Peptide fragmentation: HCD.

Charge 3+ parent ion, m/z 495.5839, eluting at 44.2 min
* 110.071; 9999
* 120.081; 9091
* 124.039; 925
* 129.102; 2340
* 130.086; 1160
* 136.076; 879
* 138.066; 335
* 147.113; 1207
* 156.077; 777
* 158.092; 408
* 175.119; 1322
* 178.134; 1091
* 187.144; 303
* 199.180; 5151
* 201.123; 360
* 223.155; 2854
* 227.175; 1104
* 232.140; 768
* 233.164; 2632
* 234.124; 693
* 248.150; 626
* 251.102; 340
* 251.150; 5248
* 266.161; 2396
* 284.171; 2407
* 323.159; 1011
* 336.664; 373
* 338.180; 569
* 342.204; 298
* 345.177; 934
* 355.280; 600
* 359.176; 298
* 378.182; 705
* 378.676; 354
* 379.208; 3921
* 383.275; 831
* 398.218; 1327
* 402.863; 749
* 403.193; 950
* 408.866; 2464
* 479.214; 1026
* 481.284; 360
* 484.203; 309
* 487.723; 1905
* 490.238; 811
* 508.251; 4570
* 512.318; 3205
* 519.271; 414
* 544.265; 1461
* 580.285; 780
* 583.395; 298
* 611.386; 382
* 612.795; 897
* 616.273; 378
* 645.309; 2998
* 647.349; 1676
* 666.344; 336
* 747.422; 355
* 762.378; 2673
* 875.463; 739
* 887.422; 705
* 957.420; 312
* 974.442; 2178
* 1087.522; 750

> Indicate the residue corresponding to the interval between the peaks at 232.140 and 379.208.
A difference of 147.068 is observed; it matches phenylalanine (F), residue mass 147.068.

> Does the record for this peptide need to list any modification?
None to report.

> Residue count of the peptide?
The peptide has 12 residues.

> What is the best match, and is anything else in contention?
FLHLSNQHEFGR
Posterior probability: 0.99

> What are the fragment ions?
H immonium = 110.071; F immonium = 120.081; internal LH = 251.150; y4 = 508.251; y3 = 379.208; y5 = 645.309; internal LH-CO = 223.155; a2 = 233.164; y10+++ = 408.866; y8 = 974.442; y8++ = 487.723; y9++ = 544.265; b3 = 398.218; y1 = 175.119; y8-NH3++ = 479.214; y5++ = 323.159; y10++ = 612.795; y4-H2O = 490.238; y2 = 232.140; y9 = 1087.522; y6-H2O++ = 378.182; internal HLS = 338.180; y1-NH3 = 158.092; internal LS = 201.123; y6-NH3++ = 378.676; y8-NH3 = 957.420
Likely co-fragmented peptide: LLDYSLHK, 2+, precursor 494.78. Ions: y1 = 147.113; b2 = 227.175; y2 = 284.171; b3 = 342.204; y5 = 647.349; y6 = 762.378; y7 = 875.463